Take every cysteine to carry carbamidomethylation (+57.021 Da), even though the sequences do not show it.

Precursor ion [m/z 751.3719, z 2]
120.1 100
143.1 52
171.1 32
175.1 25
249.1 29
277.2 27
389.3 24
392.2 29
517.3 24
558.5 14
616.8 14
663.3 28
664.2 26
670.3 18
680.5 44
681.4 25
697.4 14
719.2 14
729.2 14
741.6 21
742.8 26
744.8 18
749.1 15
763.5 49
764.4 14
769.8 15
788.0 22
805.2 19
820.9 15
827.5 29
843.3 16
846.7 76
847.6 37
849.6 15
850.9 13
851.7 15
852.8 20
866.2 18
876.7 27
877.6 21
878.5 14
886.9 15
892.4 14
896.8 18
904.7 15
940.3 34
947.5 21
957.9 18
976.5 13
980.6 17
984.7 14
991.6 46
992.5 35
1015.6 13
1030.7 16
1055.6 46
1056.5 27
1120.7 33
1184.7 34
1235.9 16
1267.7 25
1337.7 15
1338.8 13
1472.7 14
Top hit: AVFEDLM(+15.99)YQTIR
Match confidence: 99%
Other contenders: none
Mods: oxidation on M7; Chemical formula: C67H104N16O21S; Theoretical neutral mass: 1500.7283 Da; Error: +0.7 ppm; Matched intensity: 31%; Cleavages seen: 9 of 11; Protein: Flagellar basal-body rod protein FlgG (flgG, P57424)
Fragment assignments:
175.1  y1 +R
389.3  y3 +TI
517.3  y4 +Q
680.5  y5 +Y
827.5  y6 +M(+15.99)
940.3  y7 +L
1055.6  y8 +D
1184.7  y9 +E
171.1  b2 +AV
143.1  a2
120.1  imm F
681.4  y5 isotope
1056.5  y8 isotope

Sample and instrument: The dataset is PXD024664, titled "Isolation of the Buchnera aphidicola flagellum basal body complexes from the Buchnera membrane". The sample comes from Buchnera aphidicola str. APS (Acyrthosiphon pisum). Recorded for this sample: strain: APS (symbiont of Acyrthosiphon pisum); material: Buchnera cells isolated from pea aphids; host: Acyrthosiphon pisum line LSR1, 4th instar. Protease for the digest: trypsin. Measured on Orbitrap Fusion. Fragment tolerance: 0.5 m/z.